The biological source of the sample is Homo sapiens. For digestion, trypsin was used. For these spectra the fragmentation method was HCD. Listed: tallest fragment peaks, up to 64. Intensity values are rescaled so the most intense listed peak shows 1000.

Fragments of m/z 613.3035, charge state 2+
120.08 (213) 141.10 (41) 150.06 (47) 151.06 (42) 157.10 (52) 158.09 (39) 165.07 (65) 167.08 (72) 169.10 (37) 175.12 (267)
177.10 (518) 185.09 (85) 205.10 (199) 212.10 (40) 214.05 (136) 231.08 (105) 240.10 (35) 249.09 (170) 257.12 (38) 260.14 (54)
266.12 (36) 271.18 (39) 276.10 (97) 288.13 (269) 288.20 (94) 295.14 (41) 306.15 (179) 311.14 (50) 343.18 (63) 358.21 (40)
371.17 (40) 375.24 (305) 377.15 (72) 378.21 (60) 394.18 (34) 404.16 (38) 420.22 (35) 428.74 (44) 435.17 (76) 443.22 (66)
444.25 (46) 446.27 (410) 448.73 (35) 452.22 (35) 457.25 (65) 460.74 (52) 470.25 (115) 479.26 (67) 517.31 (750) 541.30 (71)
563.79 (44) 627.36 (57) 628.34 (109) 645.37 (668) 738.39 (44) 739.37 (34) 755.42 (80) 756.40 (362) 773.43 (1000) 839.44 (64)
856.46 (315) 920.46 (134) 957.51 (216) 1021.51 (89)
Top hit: GFTM[+15.9949]QQAASLR (0.99)
Precursor mass error: +0.3 ppm
Cleavages seen: 9 of 10
Measured neutral mass: 1224.592 Da
Residues the ladder does not order: G1-F2
Ions assigned:
| m/z | ion |
|---|---|
| 773.43 | y7 |
| 517.31 | y5 |
| 645.37 | y6 |
| 177.10 | a2 |
| 446.27 | y4 |
| 756.40 | y7-17 |
| 856.46 | y8-64 |
| 375.24 | y3 |
| 288.13 | b3-18 |
| 175.12 | y1 |
| 957.51 | y9-64 |
| 120.08 | immonium F |
| 205.10 | b2 |
| 306.15 | b3 |
| 249.09 | internal-TM[+15.9949] |
| 920.46 | y8 |
| 628.34 | y6-17 |
| 231.08 | internal-TM[+15.9949]-18 |
| 276.10 | internal-M[+15.9949]Q |
| 288.20 | y2 |
| 1021.51 | y9 |
| 755.42 | y7-18 |
| 435.17 | b4-18 |
| 377.15 | internal-TM[+15.9949]Q |
| 378.21 | y7-18^2+ |
| 627.36 | y6-18 |
| 460.74 | y8^2+ |
| 428.74 | y8-64^2+ |
| 358.21 | y3-17 |
| 158.09 | y1-17 |
| 271.18 | y2-17 |
| 404.16 | internal-M[+15.9949]QQ |
| 257.12 | internal-QQ |
| 452.22 | y8-17^2+ |